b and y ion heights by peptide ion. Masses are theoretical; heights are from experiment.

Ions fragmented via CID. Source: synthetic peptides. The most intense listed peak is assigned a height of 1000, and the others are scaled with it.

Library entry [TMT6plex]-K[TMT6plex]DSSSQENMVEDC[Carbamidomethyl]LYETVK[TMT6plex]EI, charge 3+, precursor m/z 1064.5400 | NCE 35
```text
351.731 (60) = b2^2
395.247 (10) = b3^2
546.308 (30) = b6^2
587.428 (30) = b1
610.830 (150) = b7^2
618.402 (280) = y3
667.851 (610) = b8^2
702.455 (140) = b2
717.471 (170) = y4
733.372 (630) = b9^2
782.906 (480) = b10^2
789.487 (20) = b3
818.518 (360) = y5
847.427 (420) = b11^2
876.519 (40) = b4
904.940 (1000) = b12^2
929.462 (70) = y13^2
947.561 (460) = y6
963.551 (40) = b5
984.956 (530) = b13^2
986.484 (80) = y14^2
1041.498 (310) = b14^2
1091.610 (50) = b6
1110.624 (630) = y7
1115.034 (30) = y16^2
1123.030 (480) = b15^2
1187.551 (550) = b16^2
1220.652 (90) = b7
1223.708 (150) = y8
1238.075 (100) = b17^2
1287.609 (100) = b18^2
1334.695 (60) = b8
1383.739 (290) = y9
1465.736 (60) = b9
1466.238 (40) = b19^2
1498.766 (160) = y10
1564.804 (50) = b10
1627.809 (190) = y11
1693.847 (20) = b11
1726.877 (80) = y12
1808.874 (20) = b12
1857.918 (10) = y13
1971.960 (30) = y14
```

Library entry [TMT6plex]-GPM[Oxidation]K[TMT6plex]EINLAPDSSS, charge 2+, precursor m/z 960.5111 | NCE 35
```text
492.194 (308) = y5
563.231 (115) = y6
622.857 (269) = b7^2
679.399 (577) = b8^2
714.918 (1000) = b9^2
790.358 (38) = y8
820.958 (1000) = b11^2
864.474 (192) = b12^2
888.538 (38) = b4
907.990 (269) = b13^2
1017.580 (38) = b5
1130.664 (77) = b6
1244.707 (77) = b7
1357.791 (154) = b8
1428.828 (423) = b9
```

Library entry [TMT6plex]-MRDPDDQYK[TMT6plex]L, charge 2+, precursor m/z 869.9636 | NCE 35
```text
361.211 (30) = b1
489.360 (100) = y2
517.312 (90) = b2
544.256 (20) = b7^2
625.787 (10) = b8^2
632.339 (670) = b3
652.423 (50) = y3
689.862 (20) = y9^2
729.392 (20) = b4
780.482 (970) = y4
804.416 (430) = b9^2
844.418 (610) = b5
895.509 (530) = y5
959.445 (1000) = b6
1087.504 (20) = b7
1107.588 (730) = y7
1222.615 (80) = y8
1250.567 (30) = b8
```

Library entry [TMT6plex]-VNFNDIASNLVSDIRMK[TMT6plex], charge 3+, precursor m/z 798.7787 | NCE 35
```text
329.239 (100) = b1
332.212 (20) = y3^2
376.276 (140) = y1
388.754 (1000) = y4^2
443.282 (80) = b2
446.268 (20) = y5^2
489.784 (50) = y6^2
507.316 (170) = y2
539.318 (40) = y7^2
590.350 (110) = b3
595.860 (50) = y8^2
652.882 (110) = y9^2
663.417 (80) = y3
696.398 (80) = y10^2
704.393 (90) = b4
731.916 (100) = y11^2
776.501 (790) = y4
788.458 (420) = y12^2
819.420 (540) = b5
845.972 (100) = y13^2
891.528 (30) = y5
902.993 (110) = y14^2
932.504 (140) = b6
944.510 (100) = b15^2
976.527 (140) = y15^2
978.560 (130) = y6
1003.541 (110) = b7
1010.030 (110) = b16^2
1033.549 (420) = y16^2
1077.629 (130) = y7
1090.573 (60) = b8
1190.713 (30) = y8
1204.616 (70) = b9
1304.756 (30) = y9
1317.700 (40) = b10
1391.788 (50) = y10
1416.768 (50) = b11
1462.825 (50) = y11
1618.827 (270) = b13
```

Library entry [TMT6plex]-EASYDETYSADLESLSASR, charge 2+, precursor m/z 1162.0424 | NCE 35
```text
359.213 (103) = b1
420.220 (15) = y4
430.250 (103) = b2
489.249 (29) = y9^2
517.282 (118) = b3
533.304 (29) = y5
620.336 (250) = y6
680.345 (103) = b4
700.339 (29) = y13^2
749.379 (59) = y7
764.860 (15) = y14^2
795.372 (1000) = b5
862.463 (985) = y8
924.415 (309) = b6
947.421 (15) = y17^2
977.490 (147) = y9
982.940 (29) = y18^2
1025.463 (221) = b7
1048.527 (147) = y10
1135.559 (309) = y11
1188.526 (132) = b8
1275.558 (74) = b9
1298.622 (235) = y12
1346.595 (74) = b10
1399.670 (279) = y13
1461.622 (676) = b11
1528.713 (574) = y14
1574.706 (88) = b12
1643.740 (147) = y15
1703.749 (118) = b13
1790.781 (29) = b14
1806.803 (88) = y16
1893.835 (88) = y17
1903.865 (29) = b15
1964.872 (147) = y18
```

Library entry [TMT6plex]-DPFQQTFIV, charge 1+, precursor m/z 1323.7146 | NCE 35
```text
589.318 (50) = b3
717.377 (140) = b4
845.435 (250) = b5
946.483 (240) = b6
979.525 (90) = y8
1093.552 (640) = b7
1206.636 (1000) = b8
```

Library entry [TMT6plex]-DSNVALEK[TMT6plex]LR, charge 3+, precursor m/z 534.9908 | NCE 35
```text
175.119 (140) = y1
288.203 (40) = y2
323.234 (430) = y3^2
345.197 (160) = b1
387.755 (40) = y4^2
432.229 (50) = b2
444.297 (60) = y5^2
479.816 (130) = y6^2
546.272 (370) = b3
586.372 (70) = y8^2
629.888 (830) = y9^2
645.341 (470) = b4
658.385 (1000) = b8^2
714.927 (790) = b9^2
716.378 (550) = b5
774.503 (80) = y4
829.462 (80) = b6
887.588 (80) = y5
958.504 (200) = b7
```

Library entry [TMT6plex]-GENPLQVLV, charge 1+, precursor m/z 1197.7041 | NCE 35
```text
416.234 (50) = b2
530.277 (160) = b3
627.330 (50) = b4
668.434 (10) = y6
740.414 (160) = b5
868.473 (770) = b6
967.541 (1000) = b7
1080.625 (820) = b8
```

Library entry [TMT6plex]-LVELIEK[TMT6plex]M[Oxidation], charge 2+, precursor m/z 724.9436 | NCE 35
```text
343.254 (40) = b1
442.323 (40) = b2
523.311 (30) = y2
571.365 (120) = b3
642.421 (1000) = b7^2
652.354 (30) = y3
684.449 (60) = b4
765.438 (20) = y4
797.533 (50) = b5
878.522 (30) = y5
926.576 (60) = b6
1007.564 (30) = y6
1106.633 (40) = y7
1283.834 (50) = b7
```

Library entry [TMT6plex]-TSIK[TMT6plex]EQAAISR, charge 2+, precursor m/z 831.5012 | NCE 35
```text
262.151 (60) = y2
331.218 (110) = b1
375.235 (70) = y3
418.250 (220) = b2
446.272 (90) = y4
509.321 (60) = b5^2
517.309 (160) = y5
531.334 (150) = b3
566.338 (120) = y8^2
573.350 (160) = b6^2
608.869 (270) = b7^2
622.880 (150) = y9^2
644.387 (820) = b8^2
645.368 (1000) = y6
666.396 (270) = y10^2
700.929 (690) = b9^2
744.445 (650) = b10^2
774.410 (230) = y7
888.592 (200) = b4
1017.634 (850) = b5
1131.668 (500) = y8
1145.693 (160) = b6
1216.730 (150) = b7
1244.752 (130) = y9
1287.767 (210) = b8
1331.784 (490) = y10
1400.851 (240) = b9
1487.883 (610) = b10
```

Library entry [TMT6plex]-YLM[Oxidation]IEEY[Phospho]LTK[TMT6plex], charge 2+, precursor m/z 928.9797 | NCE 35
```text
376.276 (720) = y1
393.234 (770) = b1
477.323 (500) = y2
506.318 (1000) = b2
546.265 (20) = y6^2
590.407 (500) = y3
602.807 (30) = y7^2
653.353 (550) = b3
676.325 (40) = y8^2
732.867 (40) = y9^2
766.437 (550) = b4
833.437 (650) = y4
895.480 (560) = b5
962.480 (210) = y5
1024.522 (310) = b6
1091.522 (60) = y6
1204.606 (780) = y7
1267.552 (170) = b7
1351.642 (290) = y8
1380.636 (210) = b8
1464.726 (490) = y9
1481.684 (120) = b9
```

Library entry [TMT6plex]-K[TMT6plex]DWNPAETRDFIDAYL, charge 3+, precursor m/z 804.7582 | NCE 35
```text
295.165 (54) = y2
351.731 (513) = b2^2
444.771 (54) = b3^2
501.792 (189) = b4^2
506.759 (216) = y8^2
550.319 (54) = b5^2
585.837 (108) = b6^2
587.428 (54) = b1
650.359 (378) = b7^2
657.322 (54) = y11^2
700.882 (108) = b8^2
702.455 (162) = b2
741.382 (216) = y6
778.933 (81) = b9^2
836.446 (216) = b10^2
888.534 (27) = b3
909.981 (81) = b11^2
966.523 (189) = b12^2
1002.577 (108) = b4
1024.036 (594) = b13^2
1059.555 (1000) = b14^2
1113.557 (108) = y9
1141.086 (270) = b15^2
1242.600 (27) = y10
1410.690 (81) = y12
1710.812 (54) = y14
```

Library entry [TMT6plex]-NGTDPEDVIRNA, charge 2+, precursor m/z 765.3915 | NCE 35
```text
344.213 (30) = b1
401.235 (20) = b2
457.241 (10) = y8^2
473.283 (20) = y4
502.282 (40) = b3
514.754 (10) = y9^2
565.278 (10) = y10^2
572.352 (240) = y5
593.789 (30) = y11^2
617.309 (1000) = b4
663.846 (40) = b10^2
687.378 (90) = y6
714.362 (10) = b5
720.868 (400) = b11^2
816.421 (10) = y7
843.405 (50) = b6
913.474 (910) = y8
958.432 (180) = b7
1028.501 (10) = y9
1057.500 (30) = b8
1170.584 (20) = b9
1186.570 (20) = y11
```